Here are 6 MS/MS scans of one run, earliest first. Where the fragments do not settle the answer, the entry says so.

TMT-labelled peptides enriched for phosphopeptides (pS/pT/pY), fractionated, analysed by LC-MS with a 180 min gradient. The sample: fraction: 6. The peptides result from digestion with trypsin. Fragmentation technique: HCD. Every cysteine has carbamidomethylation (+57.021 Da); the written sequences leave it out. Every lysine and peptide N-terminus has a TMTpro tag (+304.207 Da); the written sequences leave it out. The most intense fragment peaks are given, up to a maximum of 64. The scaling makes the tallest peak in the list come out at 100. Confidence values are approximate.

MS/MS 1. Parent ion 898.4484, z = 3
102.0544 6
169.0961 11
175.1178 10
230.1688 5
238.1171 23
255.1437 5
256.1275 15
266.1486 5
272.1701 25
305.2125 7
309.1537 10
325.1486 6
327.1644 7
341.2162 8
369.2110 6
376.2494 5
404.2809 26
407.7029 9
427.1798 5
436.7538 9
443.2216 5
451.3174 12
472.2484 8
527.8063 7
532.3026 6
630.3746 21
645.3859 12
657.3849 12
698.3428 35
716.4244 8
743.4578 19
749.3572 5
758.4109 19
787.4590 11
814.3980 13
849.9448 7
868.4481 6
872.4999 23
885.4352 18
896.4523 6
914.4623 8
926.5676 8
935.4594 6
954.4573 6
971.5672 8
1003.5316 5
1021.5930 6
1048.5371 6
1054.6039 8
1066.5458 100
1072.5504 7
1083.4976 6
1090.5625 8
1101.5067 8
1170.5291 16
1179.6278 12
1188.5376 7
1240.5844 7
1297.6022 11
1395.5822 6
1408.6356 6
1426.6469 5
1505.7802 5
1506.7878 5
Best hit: ASS(+79.97)LAASESPASALPTGIPEAEPR
Conf.: tentative, 60%
Runners-up: AS(+79.97)SLAASESPASALPTGIPEAEPR, tentative, 40%
These differ only in where the modification sits.
Fragment assignments (best match):
102.0544 6 imm. E
169.0961 11 internal PA
175.1178 10 y_1
230.1688 5 n/a
238.1171 23 internal SPA-H2O
255.1437 5 y_2-NH3
256.1275 15 internal SPA
266.1486 5 n/a
272.1701 25 y_2
305.2125 7 tag ion
309.1537 10 n/a
325.1486 6 n/a
327.1644 7 internal PASA
341.2162 8 n/a
369.2110 6 internal SALP
376.2494 5 b_1
404.2809 26 n/a
407.7029 9 n/a
427.1798 5 internal PEAE
436.7538 9 n/a
443.2216 5 n/a
451.3174 12 n/a
472.2484 8 y_4
527.8063 7 n/a
532.3026 6 b_3-H3PO4
630.3746 21 n/a
645.3859 12 b_4-H3PO4
657.3849 12 n/a
698.3428 35 y_6
716.4244 8 b_5-H3PO4
743.4578 19 n/a
749.3572 5 n/a
758.4109 19 n/a
787.4590 11 b_6-H3PO4
814.3980 13 b_5
849.9448 7 n/a
868.4481 6 y_8
872.4999 23 n/a
885.4352 18 b_6
896.4523 6 n/a
914.4623 8 n/a
926.5676 8 n/a
935.4594 6 n/a
954.4573 6 b_7-H2O
971.5672 8 n/a
1003.5316 5 b_8-H3PO4
1021.5930 6 n/a
1048.5371 6 y_10-H2O
1054.6039 8 n/a
1066.5458 100 y_10
1072.5504 7 n/a
1083.4976 6 b_8-H2O
1090.5625 8 b_9-H3PO4
1101.5067 8 b_8
1170.5291 16 b_9-H2O
1179.6278 12 y_11
1188.5376 7 b_9
1240.5844 7 n/a
1297.6022 11 n/a
1395.5822 6 n/a
1408.6356 6 n/a
1426.6469 5 n/a
1505.7802 5 y_15
1506.7878 5 y_15 13C

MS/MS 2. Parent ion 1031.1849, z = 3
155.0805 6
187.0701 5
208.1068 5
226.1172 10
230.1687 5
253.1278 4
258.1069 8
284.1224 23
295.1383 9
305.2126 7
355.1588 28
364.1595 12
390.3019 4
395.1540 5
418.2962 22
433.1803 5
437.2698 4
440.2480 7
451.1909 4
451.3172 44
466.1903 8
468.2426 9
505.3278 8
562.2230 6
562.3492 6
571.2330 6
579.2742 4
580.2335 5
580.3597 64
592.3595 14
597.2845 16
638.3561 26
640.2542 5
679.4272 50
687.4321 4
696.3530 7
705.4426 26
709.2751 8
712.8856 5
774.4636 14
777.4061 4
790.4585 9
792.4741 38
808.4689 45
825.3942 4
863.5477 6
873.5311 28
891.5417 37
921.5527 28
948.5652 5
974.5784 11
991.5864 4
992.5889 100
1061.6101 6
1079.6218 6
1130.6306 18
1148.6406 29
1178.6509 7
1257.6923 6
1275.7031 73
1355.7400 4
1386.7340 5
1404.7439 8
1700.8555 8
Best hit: ISSLSVTSSPQS(+79.97)EEPGEALEVEK
Conf.: good, 90%
Error: -5.8 ppm | Bonds covered: 16 of 22
Fragment assignments:
155.0805 6 internal PG
187.0701 5 internal GE
208.1068 5 n/a
226.1172 10 internal PQ
230.1687 5 n/a
253.1278 4 n/a
258.1069 8 internal GEA
284.1224 23 internal EPG
295.1383 9 n/a
305.2126 7 tag ion
355.1588 28 internal PGEA
364.1595 12 n/a
390.3019 4 a_1
395.1540 5 n/a
418.2962 22 b_1
433.1803 5 n/a
437.2698 4 n/a
440.2480 7 n/a
451.1909 4 n/a
451.3172 44 y_1
466.1903 8 n/a
468.2426 9 internal PGEAL
505.3278 8 b_2
562.2230 6 n/a
562.3492 6 y_2-H2O
571.2330 6 n/a
579.2742 4 n/a
580.2335 5 n/a
580.3597 64 y_2
592.3595 14 b_3
597.2845 16 internal PGEALE
638.3561 26 y_9²⁺
640.2542 5 n/a
679.4272 50 y_3
687.4321 4 b_4-H2O
696.3530 7 n/a
705.4426 26 b_4
709.2751 8 n/a
712.8856 5 n/a
774.4636 14 b_5-H2O
777.4061 4 n/a
790.4585 9 y_4-H2O
792.4741 38 b_5
808.4689 45 y_4
825.3942 4 n/a
863.5477 6 a_6
873.5311 28 b_6-H2O
891.5417 37 b_6
921.5527 28 y_5
948.5652 5 n/a
974.5784 11 b_7-H2O
991.5864 4 n/a
992.5889 100 b_7
1061.6101 6 b_8-H2O
1079.6218 6 b_8
1130.6306 18 n/a
1148.6406 29 b_9-H2O
1178.6509 7 y_8
1257.6923 6 y_9-H2O
1275.7031 73 y_9
1355.7400 4 n/a
1386.7340 5 y_10-H2O
1404.7439 8 y_10
1700.8555 8 n/a

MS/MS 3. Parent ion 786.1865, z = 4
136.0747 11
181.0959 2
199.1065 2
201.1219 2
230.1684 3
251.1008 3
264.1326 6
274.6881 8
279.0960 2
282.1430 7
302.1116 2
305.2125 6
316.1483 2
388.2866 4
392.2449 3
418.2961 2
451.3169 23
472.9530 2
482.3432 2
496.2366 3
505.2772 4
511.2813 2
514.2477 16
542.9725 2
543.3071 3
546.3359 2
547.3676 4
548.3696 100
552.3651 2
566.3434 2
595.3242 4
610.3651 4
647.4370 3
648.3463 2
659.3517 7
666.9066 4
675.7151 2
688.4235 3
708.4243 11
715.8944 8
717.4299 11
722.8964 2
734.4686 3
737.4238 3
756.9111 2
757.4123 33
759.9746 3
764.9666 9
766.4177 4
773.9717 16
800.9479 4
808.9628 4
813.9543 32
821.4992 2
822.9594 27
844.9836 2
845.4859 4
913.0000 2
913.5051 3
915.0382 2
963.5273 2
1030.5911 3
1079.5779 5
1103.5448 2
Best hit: KLS(+79.97)GDQITLPTTVDYSSVPK
Conf.: good, 95%
Error: -0.7 ppm | Bonds covered: 11 of 19
Fragment assignments:
136.0747 11 imm. Y
181.0959 2 internal PT-H2O
199.1065 2 internal PT
201.1219 2 internal TV
230.1684 3 n/a
251.1008 3 internal YS
264.1326 6 n/a
274.6881 8 y_2²⁺
279.0960 2 internal DY
282.1430 7 n/a
302.1116 2 n/a
305.2125 6 tag ion
316.1483 2 internal TVD
388.2866 4 n/a
392.2449 3 n/a
418.2961 2 n/a
451.3169 23 y_1
472.9530 2 n/a
482.3432 2 n/a
496.2366 3 n/a
505.2772 4 n/a
511.2813 2 n/a
514.2477 16 internal PTTVD
542.9725 2 n/a
543.3071 3 n/a
546.3359 2 b_5-H3PO4²⁺
547.3676 4 n/a
548.3696 100 y_2
552.3651 2 n/a
566.3434 2 n/a
595.3242 4 b_5²⁺
610.3651 4 b_6-H3PO4²⁺
647.4370 3 y_3
648.3463 2 n/a
659.3517 7 b_6²⁺
666.9066 4 b_7-H3PO4²⁺
675.7151 2 n/a
688.4235 3 n/a
708.4243 11 n/a
715.8944 8 b_7²⁺
717.4299 11 b_8-H3PO4²⁺
722.8964 2 n/a
734.4686 3 y_4
737.4238 3 n/a
756.9111 2 n/a
757.4123 33 b_8-H2O²⁺
759.9746 3 n/a
764.9666 9 n/a
766.4177 4 b_8²⁺
773.9717 16 b_9-H3PO4²⁺
800.9479 4 n/a
808.9628 4 n/a
813.9543 32 b_9-H2O²⁺
821.4992 2 y_5
822.9594 27 b_9²⁺
844.9836 2 n/a
845.4859 4 n/a
913.0000 2 n/a
913.5051 3 n/a
915.0382 2 n/a
963.5273 2 b_12-H2O²⁺
1030.5911 3 b_14-H3PO4²⁺
1079.5779 5 b_14²⁺
1103.5448 2 n/a

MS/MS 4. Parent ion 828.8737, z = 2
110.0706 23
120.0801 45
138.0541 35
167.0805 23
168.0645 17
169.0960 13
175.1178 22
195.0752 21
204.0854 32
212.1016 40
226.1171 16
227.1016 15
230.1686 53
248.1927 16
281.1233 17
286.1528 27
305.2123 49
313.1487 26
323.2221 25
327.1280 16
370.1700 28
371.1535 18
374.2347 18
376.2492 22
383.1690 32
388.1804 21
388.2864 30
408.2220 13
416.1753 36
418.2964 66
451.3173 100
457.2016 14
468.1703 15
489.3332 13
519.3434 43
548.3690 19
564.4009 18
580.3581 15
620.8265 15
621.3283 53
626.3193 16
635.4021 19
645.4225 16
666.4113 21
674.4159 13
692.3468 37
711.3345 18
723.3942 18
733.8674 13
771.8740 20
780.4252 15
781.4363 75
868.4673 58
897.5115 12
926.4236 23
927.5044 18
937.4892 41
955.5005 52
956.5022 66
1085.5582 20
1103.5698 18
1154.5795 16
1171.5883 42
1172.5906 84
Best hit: LTFDSSFS(+79.97)PNTG
Conf.: firm, 99%
Error: -4.6 ppm | Bonds covered: 7 of 11 | Peptide ends: one end was not made by the enzyme
Fragment assignments:
110.0706 23 n/a
120.0801 45 imm. F
138.0541 35 n/a
167.0805 23 n/a
168.0645 17 n/a
169.0960 13 n/a
175.1178 22 n/a
195.0752 21 n/a
204.0854 32 n/a
212.1016 40 n/a
226.1171 16 n/a
227.1016 15 n/a
230.1686 53 n/a
248.1927 16 n/a
281.1233 17 n/a
286.1528 27 n/a
305.2123 49 tag ion
313.1487 26 internal PNT
323.2221 25 n/a
327.1280 16 n/a
370.1700 28 y_4-H2O
371.1535 18 y_4-NH3
374.2347 18 n/a
376.2492 22 n/a
383.1690 32 n/a
388.1804 21 y_4
388.2864 30 n/a
408.2220 13 n/a
416.1753 36 n/a
418.2964 66 b_1
451.3173 100 n/a
457.2016 14 y_5-H3PO4
468.1703 15 n/a
489.3332 13 n/a
519.3434 43 b_2
548.3690 19 n/a
564.4009 18 n/a
580.3581 15 n/a
620.8265 15 n/a
621.3283 53 n/a
626.3193 16 n/a
635.4021 19 n/a
645.4225 16 n/a
666.4113 21 b_3
674.4159 13 n/a
692.3468 37 n/a
711.3345 18 n/a
723.3942 18 n/a
733.8674 13 n/a
771.8740 20 n/a
780.4252 15 n/a
781.4363 75 b_4
868.4673 58 b_5
897.5115 12 n/a
926.4236 23 n/a
927.5044 18 a_6
937.4892 41 b_6-H2O
955.5005 52 b_6
956.5022 66 n/a
1085.5582 20 n/a
1103.5698 18 n/a
1154.5795 16 n/a
1171.5883 42 b_8-H3PO4
1172.5906 84 n/a

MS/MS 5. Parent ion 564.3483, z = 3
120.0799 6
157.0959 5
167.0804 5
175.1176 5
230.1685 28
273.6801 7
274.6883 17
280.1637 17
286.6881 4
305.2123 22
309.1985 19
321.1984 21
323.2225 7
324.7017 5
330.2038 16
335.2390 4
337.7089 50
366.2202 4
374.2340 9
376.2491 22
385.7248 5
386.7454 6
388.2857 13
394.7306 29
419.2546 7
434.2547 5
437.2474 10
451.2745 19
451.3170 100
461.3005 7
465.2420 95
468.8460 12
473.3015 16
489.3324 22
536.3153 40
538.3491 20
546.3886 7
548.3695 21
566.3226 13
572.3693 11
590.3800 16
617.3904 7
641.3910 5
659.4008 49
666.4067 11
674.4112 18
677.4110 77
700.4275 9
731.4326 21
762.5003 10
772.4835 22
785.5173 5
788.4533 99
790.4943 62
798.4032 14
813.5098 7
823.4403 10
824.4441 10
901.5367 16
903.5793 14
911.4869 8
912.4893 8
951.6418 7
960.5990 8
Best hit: AITSLLGGGS(-18.01)PK
Conf.: good, 90%
Error: -2.6 ppm | Bonds covered: 11 of 11
Fragment assignments:
120.0799 6 n/a
157.0959 5 n/a
167.0804 5 internal S(-18.01)P
175.1176 5 n/a
230.1685 28 n/a
273.6801 7 n/a
274.6883 17 y_2²⁺
280.1637 17 n/a
286.6881 4 n/a
305.2123 22 tag ion
309.1985 19 y_3²⁺
321.1984 21 n/a
323.2225 7 n/a
324.7017 5 n/a
330.2038 16 n/a
335.2390 4 n/a
337.7089 50 y_4²⁺
366.2202 4 y_5²⁺
374.2340 9 n/a
376.2491 22 b_1
385.7248 5 y_6-H2O²⁺
386.7454 6 n/a
388.2857 13 n/a
394.7306 29 y_6²⁺
419.2546 7 n/a
434.2547 5 n/a
437.2474 10 n/a
451.2745 19 y_7²⁺
451.3170 100 y_1
461.3005 7 n/a
465.2420 95 n/a
468.8460 12 n/a
473.3015 16 n/a
489.3324 22 b_2
536.3153 40 n/a
538.3491 20 n/a
546.3886 7 n/a
548.3695 21 y_2
566.3226 13 n/a
572.3693 11 b_3-H2O
590.3800 16 b_3
617.3904 7 y_3
641.3910 5 n/a
659.4008 49 b_4-H2O
666.4067 11 n/a
674.4112 18 y_4
677.4110 77 b_4
700.4275 9 n/a
731.4326 21 y_5
762.5003 10 a_5
772.4835 22 b_5-H2O
785.5173 5 n/a
788.4533 99 y_6
790.4943 62 b_5
798.4032 14 n/a
813.5098 7 n/a
823.4403 10 n/a
824.4441 10 n/a
901.5367 16 y_7
903.5793 14 b_6
911.4869 8 n/a
912.4893 8 n/a
951.6418 7 n/a
960.5990 8 b_7

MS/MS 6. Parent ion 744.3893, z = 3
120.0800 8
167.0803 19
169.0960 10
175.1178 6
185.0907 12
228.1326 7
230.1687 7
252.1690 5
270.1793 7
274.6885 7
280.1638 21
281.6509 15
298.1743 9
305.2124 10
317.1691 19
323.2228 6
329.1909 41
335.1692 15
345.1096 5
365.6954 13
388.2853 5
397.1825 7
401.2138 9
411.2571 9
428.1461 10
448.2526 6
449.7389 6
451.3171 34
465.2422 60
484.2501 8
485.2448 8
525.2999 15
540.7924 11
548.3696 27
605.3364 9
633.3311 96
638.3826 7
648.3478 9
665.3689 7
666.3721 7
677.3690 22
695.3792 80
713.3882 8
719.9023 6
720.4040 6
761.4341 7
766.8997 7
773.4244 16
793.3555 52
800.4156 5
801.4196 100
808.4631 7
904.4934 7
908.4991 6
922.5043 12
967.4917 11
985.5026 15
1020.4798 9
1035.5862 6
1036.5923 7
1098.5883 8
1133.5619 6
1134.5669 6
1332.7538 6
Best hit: CPAPAPSLLNIPLSS(+79.97)PGR
Conf.: good, 85%
Runners-up: CPAPAPSLLNIPLS(+79.97)SPGR, speculative, 10%
These differ only in where the modification sits.
Error: -2.0 ppm | Bonds covered: 9 of 17
Fragment assignments (best match):
120.0800 8 n/a
167.0803 19 internal PS-H2O
169.0960 10 internal PA
175.1178 6 y_1
185.0907 12 internal PS
228.1326 7 internal LN
230.1687 7 n/a
252.1690 5 n/a
270.1793 7 n/a
274.6885 7 n/a
280.1638 21 internal PSL-H2O
281.6509 15 n/a
298.1743 9 internal PSL
305.2124 10 tag ion
317.1691 19 n/a
323.2228 6 n/a
329.1909 41 y_3
335.1692 15 n/a
345.1096 5 n/a
365.6954 13 n/a
388.2853 5 n/a
397.1825 7 y_7²⁺
401.2138 9 n/a
411.2571 9 internal PSLL
428.1461 10 n/a
448.2526 6 n/a
449.7389 6 n/a
451.3171 34 n/a
465.2422 60 b_1
484.2501 8 n/a
485.2448 8 y_5-H3PO4
525.2999 15 internal PSLLN
540.7924 11 n/a
548.3696 27 n/a
605.3364 9 a_3
633.3311 96 b_3
638.3826 7 internal PSLLNI
648.3478 9 n/a
665.3689 7 n/a
666.3721 7 n/a
677.3690 22 n/a
695.3792 80 y_7-H3PO4
713.3882 8 n/a
719.9023 6 n/a
720.4040 6 n/a
761.4341 7 n/a
766.8997 7 n/a
773.4244 16 a_5
793.3555 52 y_7
800.4156 5 n/a
801.4196 100 b_5
808.4631 7 y_8-H3PO4
904.4934 7 n/a
908.4991 6 n/a
922.5043 12 y_9-H3PO4
967.4917 11 b_7-H2O
985.5026 15 b_7
1020.4798 9 y_9
1035.5862 6 y_10-H3PO4
1036.5923 7 y_10-H3PO4 13C
1098.5883 8 b_8
1133.5619 6 y_10
1134.5669 6 y_10 13C
1332.7538 6 y_13-H3PO4